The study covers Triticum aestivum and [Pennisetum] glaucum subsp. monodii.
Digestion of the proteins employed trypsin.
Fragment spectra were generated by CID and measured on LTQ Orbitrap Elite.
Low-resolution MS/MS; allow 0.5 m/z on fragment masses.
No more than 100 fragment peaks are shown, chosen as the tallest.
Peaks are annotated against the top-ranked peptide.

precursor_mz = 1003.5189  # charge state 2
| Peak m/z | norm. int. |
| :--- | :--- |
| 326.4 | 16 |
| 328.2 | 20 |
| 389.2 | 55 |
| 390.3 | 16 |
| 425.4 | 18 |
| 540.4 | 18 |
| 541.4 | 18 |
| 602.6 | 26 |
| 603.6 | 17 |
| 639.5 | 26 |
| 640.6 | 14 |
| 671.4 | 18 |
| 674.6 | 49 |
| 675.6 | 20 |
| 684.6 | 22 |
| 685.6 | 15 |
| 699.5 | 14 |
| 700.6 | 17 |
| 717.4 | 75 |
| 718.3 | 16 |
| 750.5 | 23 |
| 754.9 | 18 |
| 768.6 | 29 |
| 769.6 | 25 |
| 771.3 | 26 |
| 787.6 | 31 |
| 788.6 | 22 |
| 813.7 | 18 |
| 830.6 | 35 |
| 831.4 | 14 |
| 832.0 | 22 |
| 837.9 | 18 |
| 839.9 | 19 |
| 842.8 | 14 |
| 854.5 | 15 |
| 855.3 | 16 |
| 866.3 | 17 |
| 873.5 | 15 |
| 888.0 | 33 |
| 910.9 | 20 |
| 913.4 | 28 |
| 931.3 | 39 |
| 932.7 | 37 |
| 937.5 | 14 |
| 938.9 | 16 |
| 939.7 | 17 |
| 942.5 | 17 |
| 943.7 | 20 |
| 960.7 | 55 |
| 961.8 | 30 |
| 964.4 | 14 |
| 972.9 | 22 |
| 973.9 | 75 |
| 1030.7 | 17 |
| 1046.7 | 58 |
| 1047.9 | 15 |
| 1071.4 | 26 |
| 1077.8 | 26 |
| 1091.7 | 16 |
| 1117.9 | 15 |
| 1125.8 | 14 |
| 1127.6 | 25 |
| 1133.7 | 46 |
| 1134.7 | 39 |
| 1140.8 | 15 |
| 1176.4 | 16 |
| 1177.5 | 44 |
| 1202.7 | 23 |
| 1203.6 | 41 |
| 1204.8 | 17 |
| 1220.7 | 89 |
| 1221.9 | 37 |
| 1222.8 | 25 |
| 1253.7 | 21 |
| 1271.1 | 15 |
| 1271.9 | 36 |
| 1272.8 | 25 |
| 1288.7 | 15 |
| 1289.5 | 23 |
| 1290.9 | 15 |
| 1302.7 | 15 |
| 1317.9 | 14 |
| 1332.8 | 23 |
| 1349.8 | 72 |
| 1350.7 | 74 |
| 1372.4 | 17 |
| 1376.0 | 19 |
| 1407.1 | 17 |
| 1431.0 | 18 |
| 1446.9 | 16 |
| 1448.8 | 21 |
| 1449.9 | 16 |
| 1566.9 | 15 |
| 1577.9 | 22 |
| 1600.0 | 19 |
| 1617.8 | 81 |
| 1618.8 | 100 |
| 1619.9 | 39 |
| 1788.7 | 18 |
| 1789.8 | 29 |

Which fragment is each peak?
- 389.2: y3 +K[Carbamyl]AK
- 602.6: y5 +NV
- 717.4: y6 +D
- 830.6: y7 +I
- 1046.7: y9 +DT
- 1133.7: y10 +S
- 1220.7: y11 +S
- 1349.8: y12 +E
- 1448.8: y13 +V
- 1577.9: y14 +E
- 873.5: b8
- 960.7: b9 +S
- 1617.8: b15
- 699.5: y6-H2O
- 1202.7: y11-H2O
- 540.4: b5-H2O
- 639.5: b6-H2O
- 942.5: b9-H2O
- 390.3: y3 iso1
- 640.6: b6-H2O iso1
- 718.3: y6 iso1
- 961.8: b9 iso1
- 1134.7: y10 iso1
- 1221.9: y11 iso1
- 1350.7: y12 iso1
- 1449.9: y13 iso1
- 1618.8: b15 iso1

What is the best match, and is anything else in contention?
TITLEVESSDTIDNVK[Carbamyl]AK
Match confidence: 0.90
Also possible: n/a

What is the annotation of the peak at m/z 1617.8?
The signal at m/z 1617.8 corresponds to b15, namely the first 15 residues (TITLEVESSDTIDNV), charge 1+.